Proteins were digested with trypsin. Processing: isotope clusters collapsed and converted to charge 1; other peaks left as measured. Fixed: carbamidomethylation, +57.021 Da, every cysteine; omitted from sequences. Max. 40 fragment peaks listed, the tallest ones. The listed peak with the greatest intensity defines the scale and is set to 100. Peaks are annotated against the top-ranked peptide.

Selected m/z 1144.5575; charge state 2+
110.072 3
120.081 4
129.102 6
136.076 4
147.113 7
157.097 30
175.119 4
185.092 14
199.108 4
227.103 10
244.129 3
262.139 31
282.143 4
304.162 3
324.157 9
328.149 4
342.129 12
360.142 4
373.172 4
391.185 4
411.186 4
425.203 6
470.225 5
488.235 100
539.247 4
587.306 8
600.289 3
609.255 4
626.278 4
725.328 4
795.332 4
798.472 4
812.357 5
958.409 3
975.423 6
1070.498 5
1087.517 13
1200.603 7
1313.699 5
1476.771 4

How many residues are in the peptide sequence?
Peptide length = 20 residues.

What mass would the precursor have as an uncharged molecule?
Result 2287.100 Da; calc: (m/z − 1.00728) × 2.

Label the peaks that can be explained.
147.11 (y1+ +K), 262.14 (y2+ +D), 391.19 (y3+ +E), 488.24 (y4+ +P), 587.31 (y5+ +V), 1087.52 (y10+), 1200.60 (y11+ +L), 1313.70 (y12+ +L), 1476.77 (y13+ +Y), 185.09 (b2+ +SP), 282.14 (b3+ +P), 411.19 (b4+ +E), 626.28 (b6+ +TN), 812.36 (b7+ +W), 975.42 (b8+ +Y), 129.10 (y1-H2O+), 244.13 (y2-H2O+), 373.17 (y3-H2O+), 470.23 (y4-H2O+), 609.26 (b6-NH3+), 795.33 (b7-NH3+), 958.41 (b8-NH3+), 1070.50 (b9-H2O+), 157.10 (a2+), 199.11 (internal PE-CO), 227.10 (internal PE), 324.16 (internal PPE), 328.15 (internal PET), 342.13 (internal PED), 425.20 (internal PPET), 539.25 (internal PPETN), 725.33 (internal PPETNW), 136.08 (immonium Y)

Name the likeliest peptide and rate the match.
SPPETNWYLLSNGELVPEDK
Confidence in the match: 0.99

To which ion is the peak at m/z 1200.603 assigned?
The ion y11+ gives the peak at m/z 1200.603; it corresponds to the last 11 residues (LSNGELVPEDK), charge 1+.